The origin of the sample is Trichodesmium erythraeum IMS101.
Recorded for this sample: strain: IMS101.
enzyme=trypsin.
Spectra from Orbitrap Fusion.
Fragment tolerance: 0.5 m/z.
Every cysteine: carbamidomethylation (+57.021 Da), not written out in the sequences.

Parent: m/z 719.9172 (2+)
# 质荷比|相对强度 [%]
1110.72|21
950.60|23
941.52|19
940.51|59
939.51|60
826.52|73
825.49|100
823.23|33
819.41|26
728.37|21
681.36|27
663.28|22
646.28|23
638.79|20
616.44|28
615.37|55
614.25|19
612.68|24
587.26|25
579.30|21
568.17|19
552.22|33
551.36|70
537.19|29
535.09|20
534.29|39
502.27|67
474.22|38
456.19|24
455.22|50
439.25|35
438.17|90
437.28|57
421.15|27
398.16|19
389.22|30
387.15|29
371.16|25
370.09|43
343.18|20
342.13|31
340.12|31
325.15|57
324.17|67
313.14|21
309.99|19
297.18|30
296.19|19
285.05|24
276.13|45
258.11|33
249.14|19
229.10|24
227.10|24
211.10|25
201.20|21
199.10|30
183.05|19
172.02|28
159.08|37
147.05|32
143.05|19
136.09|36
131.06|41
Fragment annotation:
147.05 → y1+ +K
276.13 → y2+ +E
389.22 → y3+ +I
502.27 → y4+ +L
615.37 → y5+ +L
728.37 → y6+ +L
825.49 → y7+ +P
939.51 → y8+ +N
159.08 → b2+ +SA
387.15 → b5+ +GNG
614.25 → b7+ +IN
313.14 → b4-NH3+
370.09 → b5-NH3+
131.06 → a2+
616.44 → y5+ 13C
Peptide: SAGNGINPLLLIEK (prob. 0.99)
Formula: C64H111N17O20 | Explained intensity: 29% | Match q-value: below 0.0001 | Protein's organism: Trichodesmium erythraeum | Stretches of unproven order: S1-A2, G3-G5